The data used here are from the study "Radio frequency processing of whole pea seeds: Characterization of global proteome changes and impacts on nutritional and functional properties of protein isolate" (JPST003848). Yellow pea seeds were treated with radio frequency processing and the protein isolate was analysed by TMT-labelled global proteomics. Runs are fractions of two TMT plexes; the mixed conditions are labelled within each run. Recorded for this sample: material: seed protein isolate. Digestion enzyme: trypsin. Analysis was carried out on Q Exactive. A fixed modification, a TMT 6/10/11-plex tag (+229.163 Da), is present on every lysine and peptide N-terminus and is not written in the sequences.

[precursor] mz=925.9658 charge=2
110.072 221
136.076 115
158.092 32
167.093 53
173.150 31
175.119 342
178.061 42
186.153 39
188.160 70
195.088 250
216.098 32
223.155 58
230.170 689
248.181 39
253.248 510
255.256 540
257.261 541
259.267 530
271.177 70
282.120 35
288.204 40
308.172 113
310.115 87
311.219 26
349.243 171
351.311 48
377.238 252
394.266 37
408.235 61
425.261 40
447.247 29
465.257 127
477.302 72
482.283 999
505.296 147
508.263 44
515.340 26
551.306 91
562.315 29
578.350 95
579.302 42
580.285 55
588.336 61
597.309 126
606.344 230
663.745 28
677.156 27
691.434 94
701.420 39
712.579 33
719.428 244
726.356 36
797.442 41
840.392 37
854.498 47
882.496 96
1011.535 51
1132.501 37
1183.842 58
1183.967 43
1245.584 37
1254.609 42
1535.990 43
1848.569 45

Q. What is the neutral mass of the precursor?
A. Mass (neutral) 1849.917 Da, computed as (m/z − 1.00728) × 2.

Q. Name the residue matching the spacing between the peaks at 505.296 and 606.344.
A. The gap amounts to 101.048; the matching residue is threonine (T) at residue mass 101.048.

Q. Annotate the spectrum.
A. 175.119 [y1]; 288.204 [y2]; 425.261 [y3]; 482.283 [y4]; 597.309 [y5]; 726.356 [y6]; 840.392 [y7]; 1132.501 [y9]; 1245.584 [y10]; 377.238 [b1]; 505.296 [b2]; 606.344 [b3]; 719.428 [b4]; 882.496 [b5]; 1011.535 [b6]; 1254.609 [b8]; 158.092 [y1-NH3]; 271.177 [y2-NH3]; 408.235 [y3-NH3]; 465.257 [y4-NH3]; 580.285 [y5-NH3]; 588.336 [b3-H2O]; 701.420 [b4-H2O]; 349.243 [a1]; 477.302 [a2]; 578.350 [a3]; 691.434 [a4]; 854.498 [a5]; 167.093 [int GH-CO]; 195.088 [int GH]; 308.172 [int GHI]; 310.115 [int N(+0.98)GH]; 110.072 [imm H]; 136.076 [imm Y]; 230.170 [intact tag]

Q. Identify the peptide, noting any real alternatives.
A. FQTLYENEN(+0.98)GHIR
Match probability: 0.99
Runners-up: nothing close